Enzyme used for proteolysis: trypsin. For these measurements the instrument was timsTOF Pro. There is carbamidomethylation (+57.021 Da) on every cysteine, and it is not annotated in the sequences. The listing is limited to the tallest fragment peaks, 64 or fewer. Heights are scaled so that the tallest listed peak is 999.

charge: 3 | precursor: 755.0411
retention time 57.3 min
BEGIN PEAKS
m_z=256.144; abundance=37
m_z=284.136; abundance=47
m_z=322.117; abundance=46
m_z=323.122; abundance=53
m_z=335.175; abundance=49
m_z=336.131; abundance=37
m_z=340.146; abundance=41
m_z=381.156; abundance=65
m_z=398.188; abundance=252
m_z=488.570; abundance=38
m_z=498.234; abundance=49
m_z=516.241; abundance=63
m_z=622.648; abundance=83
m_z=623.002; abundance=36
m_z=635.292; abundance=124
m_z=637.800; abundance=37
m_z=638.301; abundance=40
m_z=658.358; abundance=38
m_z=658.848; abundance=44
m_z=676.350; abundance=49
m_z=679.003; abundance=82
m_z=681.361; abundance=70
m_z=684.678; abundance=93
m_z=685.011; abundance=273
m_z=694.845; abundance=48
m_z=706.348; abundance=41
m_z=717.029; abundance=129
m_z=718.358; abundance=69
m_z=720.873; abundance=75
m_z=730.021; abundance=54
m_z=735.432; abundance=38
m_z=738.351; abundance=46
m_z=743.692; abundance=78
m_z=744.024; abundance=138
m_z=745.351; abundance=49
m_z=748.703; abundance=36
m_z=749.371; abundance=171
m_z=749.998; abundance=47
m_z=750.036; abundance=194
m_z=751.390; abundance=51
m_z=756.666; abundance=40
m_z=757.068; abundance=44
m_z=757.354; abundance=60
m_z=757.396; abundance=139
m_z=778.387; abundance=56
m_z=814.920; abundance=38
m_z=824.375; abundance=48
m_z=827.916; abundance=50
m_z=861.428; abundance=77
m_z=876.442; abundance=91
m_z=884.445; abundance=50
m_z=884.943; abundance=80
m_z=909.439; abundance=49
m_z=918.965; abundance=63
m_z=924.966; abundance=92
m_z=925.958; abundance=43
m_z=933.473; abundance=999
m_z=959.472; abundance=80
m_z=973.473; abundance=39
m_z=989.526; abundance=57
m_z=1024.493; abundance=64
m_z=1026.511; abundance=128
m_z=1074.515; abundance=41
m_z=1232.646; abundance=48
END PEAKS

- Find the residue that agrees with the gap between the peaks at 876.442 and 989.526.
  gap=113.084; residue=leucine or isoleucine (L/I); residue mass=113.084

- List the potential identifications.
  1. NPWPNVDAHSGVLLQHYGMK 99%

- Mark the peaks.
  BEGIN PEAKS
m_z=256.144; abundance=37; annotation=none
m_z=284.136; abundance=47; annotation=none
m_z=322.117; abundance=46; annotation=none
m_z=323.122; abundance=53; annotation=none
m_z=335.175; abundance=49; annotation=y3
m_z=336.131; abundance=37; annotation=none
m_z=340.146; abundance=41; annotation=none
m_z=381.156; abundance=65; annotation=b3-NH3
m_z=398.188; abundance=252; annotation=b3
m_z=488.570; abundance=38; annotation=none
m_z=498.234; abundance=49; annotation=y4
m_z=516.241; abundance=63; annotation=b9++
m_z=622.648; abundance=83; annotation=y17+++
m_z=623.002; abundance=36; annotation=none
m_z=635.292; abundance=124; annotation=y5
m_z=637.800; abundance=37; annotation=b12++
m_z=638.301; abundance=40; annotation=b12++ isotope
m_z=658.358; abundance=38; annotation=none
m_z=658.848; abundance=44; annotation=none
m_z=676.350; abundance=49; annotation=y12-H2O++
m_z=679.003; abundance=82; annotation=none
m_z=681.361; abundance=70; annotation=none
m_z=684.678; abundance=93; annotation=y18+++
m_z=685.011; abundance=273; annotation=none
m_z=694.845; abundance=48; annotation=none
m_z=706.348; abundance=41; annotation=none
m_z=717.029; abundance=129; annotation=y19+++
m_z=718.358; abundance=69; annotation=none
m_z=720.873; abundance=75; annotation=y13++
m_z=730.021; abundance=54; annotation=none
m_z=735.432; abundance=38; annotation=none
m_z=738.351; abundance=46; annotation=none
m_z=743.692; abundance=78; annotation=none
m_z=744.024; abundance=138; annotation=none
m_z=745.351; abundance=49; annotation=none
m_z=748.703; abundance=36; annotation=none
m_z=749.371; abundance=171; annotation=p-NH3+++
m_z=749.998; abundance=47; annotation=none
m_z=750.036; abundance=194; annotation=none
m_z=751.390; abundance=51; annotation=none
m_z=756.666; abundance=40; annotation=none
m_z=757.068; abundance=44; annotation=none
m_z=757.354; abundance=60; annotation=none
m_z=757.396; abundance=139; annotation=none
m_z=778.387; abundance=56; annotation=y14++
m_z=814.920; abundance=38; annotation=b15++
m_z=824.375; abundance=48; annotation=none
m_z=827.916; abundance=50; annotation=y15++
m_z=861.428; abundance=77; annotation=none
m_z=876.442; abundance=91; annotation=y7
m_z=884.445; abundance=50; annotation=none
m_z=884.943; abundance=80; annotation=y16++
m_z=909.439; abundance=49; annotation=none
m_z=918.965; abundance=63; annotation=none
m_z=924.966; abundance=92; annotation=y17-NH3++
m_z=925.958; abundance=43; annotation=none
m_z=933.473; abundance=999; annotation=y17++
m_z=959.472; abundance=80; annotation=none
m_z=973.473; abundance=39; annotation=none
m_z=989.526; abundance=57; annotation=y8
m_z=1024.493; abundance=64; annotation=none
m_z=1026.511; abundance=128; annotation=y18++
m_z=1074.515; abundance=41; annotation=none
m_z=1232.646; abundance=48; annotation=y11
END PEAKS